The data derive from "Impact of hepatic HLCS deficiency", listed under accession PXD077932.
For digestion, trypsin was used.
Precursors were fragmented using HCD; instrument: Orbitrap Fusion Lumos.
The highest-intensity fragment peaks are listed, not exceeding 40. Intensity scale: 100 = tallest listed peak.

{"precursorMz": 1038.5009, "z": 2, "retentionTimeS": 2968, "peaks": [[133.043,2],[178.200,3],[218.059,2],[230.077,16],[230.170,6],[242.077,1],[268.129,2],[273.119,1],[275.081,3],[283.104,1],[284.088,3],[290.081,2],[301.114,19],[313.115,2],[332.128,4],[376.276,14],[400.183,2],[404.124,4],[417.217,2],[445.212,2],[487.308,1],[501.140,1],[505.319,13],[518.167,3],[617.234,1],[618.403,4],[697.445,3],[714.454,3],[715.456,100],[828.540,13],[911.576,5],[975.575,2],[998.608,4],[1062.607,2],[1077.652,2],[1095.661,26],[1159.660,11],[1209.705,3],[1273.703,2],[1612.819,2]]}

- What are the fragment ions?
    376.28 y_1
  505.32 y_2
  618.40 y_3
  715.46 y_4
  828.54 y_5
  975.58 y_6
  1062.61 y_7
  1159.66 y_8
  1273.70 y_9
  230.08 b_2
  301.11 b_3
  400.18 b_4
  487.31 y_2-H2O
  697.45 y_4-H2O
  911.58 y_6-CH4SO
  998.61 y_7-CH4SO
  1095.66 y_8-CH4SO
  1209.71 y_9-CH4SO
  1612.82 y_13-CH4SO
  283.10 b_3-H2O
  284.09 b_3-NH3
  273.12 a_3
  218.06 int. GC[+57.0215]
  275.08 int. GGC[+57.0215]
  290.08 int. C[+57.0215]E
  332.13 int. PSM[+15.9949]
  404.12 int. C[+57.0215]EN
  445.21 int. PSM[+15.9949]I
  133.04 imm. C(cam)
  230.17 intact tag

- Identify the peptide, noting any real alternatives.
  NDAVGGC[+57.0215]ENPSM[+15.9949]IPIEK[+229.1629] (confidence 0.99)

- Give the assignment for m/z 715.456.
  The peak at m/z 715.456 belongs to y_4, i.e. the last 4 residues (PIEK), charge 1+.

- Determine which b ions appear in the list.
  b2, b3 and b4.

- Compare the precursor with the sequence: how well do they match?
  That is an error of +0.3 ppm, since the calculated m/z is 1038.5006.

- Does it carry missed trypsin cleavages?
  Count: 0.